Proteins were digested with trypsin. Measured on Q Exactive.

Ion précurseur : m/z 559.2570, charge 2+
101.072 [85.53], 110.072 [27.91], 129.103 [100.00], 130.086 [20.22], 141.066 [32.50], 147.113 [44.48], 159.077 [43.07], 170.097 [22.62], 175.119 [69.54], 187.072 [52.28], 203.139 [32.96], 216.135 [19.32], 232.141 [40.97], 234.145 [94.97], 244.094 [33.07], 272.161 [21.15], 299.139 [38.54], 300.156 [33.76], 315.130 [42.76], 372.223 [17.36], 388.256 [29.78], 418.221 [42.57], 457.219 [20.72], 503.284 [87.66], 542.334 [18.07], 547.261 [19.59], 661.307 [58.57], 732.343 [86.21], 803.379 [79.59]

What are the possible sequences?
ADQAANEWGR [high]

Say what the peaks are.
175.119 y1+; 232.141 y2+; 418.221 y3+; 547.261 y4+; 661.307 y5+; 732.343 y6+; 803.379 y7+; 187.072 b2+; 315.130 b3+; 457.219 y8-H2O++; 159.077 a2+; 244.094 internal DQ; 101.072 imm Q